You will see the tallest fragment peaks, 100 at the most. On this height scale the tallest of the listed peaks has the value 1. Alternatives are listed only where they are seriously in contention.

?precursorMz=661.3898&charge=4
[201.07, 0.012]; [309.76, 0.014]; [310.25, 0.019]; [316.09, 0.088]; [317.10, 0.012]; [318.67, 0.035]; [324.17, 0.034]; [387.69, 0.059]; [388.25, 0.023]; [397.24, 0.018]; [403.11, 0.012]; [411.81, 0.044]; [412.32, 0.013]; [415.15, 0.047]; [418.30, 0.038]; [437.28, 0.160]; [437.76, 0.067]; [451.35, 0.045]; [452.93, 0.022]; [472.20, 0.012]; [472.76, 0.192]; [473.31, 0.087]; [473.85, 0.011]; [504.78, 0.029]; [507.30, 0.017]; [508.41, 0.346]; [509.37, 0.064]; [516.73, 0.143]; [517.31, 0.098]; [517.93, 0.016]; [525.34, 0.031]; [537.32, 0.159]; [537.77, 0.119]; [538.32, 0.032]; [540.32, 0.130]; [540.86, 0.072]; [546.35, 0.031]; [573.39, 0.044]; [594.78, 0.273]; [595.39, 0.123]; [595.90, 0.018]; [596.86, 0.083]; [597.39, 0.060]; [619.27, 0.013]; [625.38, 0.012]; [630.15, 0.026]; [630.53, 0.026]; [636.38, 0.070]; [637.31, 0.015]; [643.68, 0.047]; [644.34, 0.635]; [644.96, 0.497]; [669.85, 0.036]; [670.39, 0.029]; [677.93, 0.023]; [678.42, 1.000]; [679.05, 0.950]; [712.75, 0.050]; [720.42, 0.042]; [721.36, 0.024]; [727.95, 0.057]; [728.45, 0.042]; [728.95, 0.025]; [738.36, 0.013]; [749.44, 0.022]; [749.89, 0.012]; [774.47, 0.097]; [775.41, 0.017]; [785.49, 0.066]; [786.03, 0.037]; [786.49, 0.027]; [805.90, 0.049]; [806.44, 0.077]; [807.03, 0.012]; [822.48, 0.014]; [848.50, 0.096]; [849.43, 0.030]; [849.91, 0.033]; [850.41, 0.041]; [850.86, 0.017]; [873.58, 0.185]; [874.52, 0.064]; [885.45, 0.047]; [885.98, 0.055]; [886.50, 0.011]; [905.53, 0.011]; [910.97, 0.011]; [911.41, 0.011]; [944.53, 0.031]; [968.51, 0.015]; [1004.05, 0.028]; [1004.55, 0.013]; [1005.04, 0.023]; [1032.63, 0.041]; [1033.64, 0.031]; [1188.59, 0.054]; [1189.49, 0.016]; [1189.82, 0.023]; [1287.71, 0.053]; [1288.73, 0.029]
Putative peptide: (tmtpro)-IQDLVAEDVPILPLWQGK(tmtpro) (confidence 99%)
Error: -1.5 ppm
Bonds covered: 13 of 17
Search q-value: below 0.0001
Protein: Putative lipoprotein oligopeptide binding protein (KY5_1458c, A0A291Q4Q0)
Measured neutral mass: 2641.530 Da
Residues whose order the peaks leave open: D3-L4, P10-I11, P13-W15
Fragment ions: 418.30 b1, 437.28 b5++, 451.35 y1, 472.76 b6++, 508.41 y2, 509.37 y2 13C, 516.73 y6++, 537.32 b7++, 546.35 b2, 594.78 b8++, 636.38 y3, 637.31 y3 13C, 644.34 b9++, 678.42 y9++, 727.95 y10++, 749.44 b11++, 774.47 b4, 775.41 b4 13C, 785.49 y11++, 849.91 y12++, 873.58 b5, 874.52 b5 13C, 885.45 y13++, 944.53 b6, 1004.05 b15++, 1032.63 y6, 1033.64 y6 13C, 1188.59 b8, 1189.49 b8 13C, 1287.71 b9, 1288.73 b9 13C

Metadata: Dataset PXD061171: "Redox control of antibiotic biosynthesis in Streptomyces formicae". Sample: Streptomyces formicae. Sample conditions: material: whole-cell biomass; medium: SFM agar; time: 5 days growth. Proteins were proteolysed with trypsin. Fragmentation by CID; spectra measured on Orbitrap Eclipse. Expect fragment mass errors of up to 0.5 m/z.